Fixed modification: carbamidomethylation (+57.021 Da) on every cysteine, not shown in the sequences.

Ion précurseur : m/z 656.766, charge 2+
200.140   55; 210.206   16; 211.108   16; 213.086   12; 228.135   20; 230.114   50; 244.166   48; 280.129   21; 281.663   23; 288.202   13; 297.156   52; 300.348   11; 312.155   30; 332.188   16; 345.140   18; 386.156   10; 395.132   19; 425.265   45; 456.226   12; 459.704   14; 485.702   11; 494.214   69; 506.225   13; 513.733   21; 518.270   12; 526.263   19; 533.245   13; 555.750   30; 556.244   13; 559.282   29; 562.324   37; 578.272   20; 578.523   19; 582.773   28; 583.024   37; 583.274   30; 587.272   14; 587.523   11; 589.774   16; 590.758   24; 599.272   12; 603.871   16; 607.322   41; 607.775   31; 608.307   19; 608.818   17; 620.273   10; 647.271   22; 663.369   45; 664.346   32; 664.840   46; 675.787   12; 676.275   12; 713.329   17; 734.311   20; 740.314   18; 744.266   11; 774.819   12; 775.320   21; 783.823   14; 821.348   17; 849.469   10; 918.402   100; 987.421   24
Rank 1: NLS[Phospho]PSNSCEPK
Confidence in the match: almost certain
Monoisotopic mass: 1311.5166 Da
Matched intensity: 33%
Cleavages seen: 7 of 10
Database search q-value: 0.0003
Source protein: Transcription factor TFIIIB component B'' homolog (BDP1, A6H8Y1)
Position in protein: 1522-1532
Assignments:
200.14,a2
211.11,b2-NH3
228.14,b2
244.17,y2
297.16,b3-H3PO4
395.13,b3
459.70,y8++
494.21,y9-H3PO4++
533.25,y4
607.78,prec-H3PO4++
620.27,y5
734.31,y6
821.35,y7
918.40,y8
987.42,y9-H3PO4

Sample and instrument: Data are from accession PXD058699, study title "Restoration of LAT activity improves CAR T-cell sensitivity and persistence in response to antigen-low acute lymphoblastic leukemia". The biological source of the sample is Homo sapiens. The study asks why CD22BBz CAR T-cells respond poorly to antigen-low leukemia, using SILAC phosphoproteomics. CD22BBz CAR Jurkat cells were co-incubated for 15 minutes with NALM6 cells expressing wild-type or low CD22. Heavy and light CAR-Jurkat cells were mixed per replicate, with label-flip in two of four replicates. Sample details: strain: Jurkat (CD22BBz CAR clone) co-incubated with NALM6; material: cells; time: 15 min co-incubation; extract: phosphopeptides (TiO2 and Fe-NTA enrichment); fraction: high pH fraction 6. The sample was digested using trypsin. Mass spectrometer Q Exactive HF-X, fragmentation HCD.